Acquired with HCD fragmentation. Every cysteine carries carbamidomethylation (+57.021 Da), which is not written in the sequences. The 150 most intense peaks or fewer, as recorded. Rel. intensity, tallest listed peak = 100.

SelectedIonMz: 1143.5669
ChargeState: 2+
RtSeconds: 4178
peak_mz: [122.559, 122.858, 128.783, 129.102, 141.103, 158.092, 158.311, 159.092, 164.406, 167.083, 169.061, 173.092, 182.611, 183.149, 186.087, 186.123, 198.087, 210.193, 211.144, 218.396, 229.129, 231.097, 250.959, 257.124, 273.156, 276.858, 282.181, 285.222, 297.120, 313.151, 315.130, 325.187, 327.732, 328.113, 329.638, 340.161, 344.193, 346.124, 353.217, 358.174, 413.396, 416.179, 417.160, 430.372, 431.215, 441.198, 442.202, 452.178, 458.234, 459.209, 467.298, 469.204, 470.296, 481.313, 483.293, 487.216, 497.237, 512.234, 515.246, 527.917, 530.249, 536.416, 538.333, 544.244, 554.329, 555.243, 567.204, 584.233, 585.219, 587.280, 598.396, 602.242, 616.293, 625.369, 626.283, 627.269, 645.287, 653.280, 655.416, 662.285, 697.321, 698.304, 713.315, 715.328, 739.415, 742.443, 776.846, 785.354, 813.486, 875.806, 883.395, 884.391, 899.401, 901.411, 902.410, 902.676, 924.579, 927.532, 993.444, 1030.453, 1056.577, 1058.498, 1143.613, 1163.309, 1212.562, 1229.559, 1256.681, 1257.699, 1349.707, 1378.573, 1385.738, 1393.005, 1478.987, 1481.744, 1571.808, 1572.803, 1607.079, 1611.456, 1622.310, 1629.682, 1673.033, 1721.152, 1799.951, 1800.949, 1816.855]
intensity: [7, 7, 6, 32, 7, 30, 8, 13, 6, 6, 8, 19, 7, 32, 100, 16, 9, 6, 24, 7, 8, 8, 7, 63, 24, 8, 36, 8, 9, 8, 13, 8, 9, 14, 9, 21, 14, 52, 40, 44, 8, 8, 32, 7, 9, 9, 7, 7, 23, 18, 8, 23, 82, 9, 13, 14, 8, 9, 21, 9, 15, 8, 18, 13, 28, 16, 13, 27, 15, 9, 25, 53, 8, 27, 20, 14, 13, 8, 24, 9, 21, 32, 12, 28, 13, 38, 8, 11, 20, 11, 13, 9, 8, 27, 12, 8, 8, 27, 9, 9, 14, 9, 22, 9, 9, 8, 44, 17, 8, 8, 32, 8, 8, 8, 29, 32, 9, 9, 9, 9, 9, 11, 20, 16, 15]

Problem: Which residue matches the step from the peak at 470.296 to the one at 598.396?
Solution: The gap equals 128.100 and corresponds to lysine (K), which has a residue mass of 128.095.

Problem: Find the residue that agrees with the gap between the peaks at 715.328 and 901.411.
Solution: With a residue mass of 186.079, tryptophan (W) matches the gap of 186.083.

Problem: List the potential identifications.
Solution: NAATEDLWESLENASGKPIAAV [0.99]

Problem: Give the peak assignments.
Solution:
a2 158.092
imm W 159.092
b2-NH3 169.061
int AT 173.092
int PI-CO 183.149
b2 186.087
int GK 186.123
int PI 211.144
a3 229.129
int TE 231.097
b3 257.124
int SGK 273.156
int PIA 282.181
int ENA-H2O 297.120
int ENA 315.130
int TED-H2O 328.113
b4-H2O 340.161
int ASGK 344.193
int TED 346.124
int PIAA 353.217
b4 358.174
int ATED 417.160
int TEDL 459.209
b5-H2O 469.204
y5 470.296
b5 487.216
int EDLW 544.244
b6-H2O 584.233
b6-NH3 585.219
y6 598.396
b6 602.242
y7 655.416
b7-H2O 697.321
b7-NH3 698.304
b7 715.328
y8 742.443
y9 813.486
b8-H2O 883.395
b8-H2O isotope 884.391
b8 901.411
b8 isotope 902.410
y10 927.532
b9 1030.453
y11 1056.577
b11-H2O 1212.562
y13 1256.681
y14 1385.738
y15 1571.808
y15 isotope 1572.803
y17 1799.951
y17 isotope 1800.949
b17 1816.855